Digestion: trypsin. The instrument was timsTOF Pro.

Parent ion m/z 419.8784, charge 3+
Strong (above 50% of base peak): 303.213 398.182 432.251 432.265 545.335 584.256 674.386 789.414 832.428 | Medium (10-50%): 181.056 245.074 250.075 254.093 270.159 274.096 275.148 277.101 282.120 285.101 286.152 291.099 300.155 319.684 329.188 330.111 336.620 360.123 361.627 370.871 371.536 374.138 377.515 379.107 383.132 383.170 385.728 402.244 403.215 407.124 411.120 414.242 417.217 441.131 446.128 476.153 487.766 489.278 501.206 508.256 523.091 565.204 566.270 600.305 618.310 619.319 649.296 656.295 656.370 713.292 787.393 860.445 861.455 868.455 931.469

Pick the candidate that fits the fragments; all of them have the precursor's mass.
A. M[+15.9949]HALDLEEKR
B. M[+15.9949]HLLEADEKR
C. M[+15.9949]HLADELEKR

C; M[+15.9949]HLADELEKR.

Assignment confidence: 0.99
Annotation:
| m/z | ion |
|---|---|
| 398.182 | b(3)+ |
| 432.251 | y(3)+ |
| 674.386 | y(5)+ |
| 789.414 | y(6)+ |
| 303.213 | y(2)+ |
| 545.335 | y(4)+ |
| 584.256 | b(5)+ |
| 414.242 | y(3)-H2O+ |
| 656.370 | y(5)-H2O+ |
| 649.296 | b(6)-CH4SO+ |
| 713.292 | b(6)+ |
| 861.455 | y(7)+ M+1 |
| 860.445 | y(7)+ |
| 329.188 | y(5)-NH3++ |
| 300.155 | internal-LAD |
| 285.101 | b(2)+ |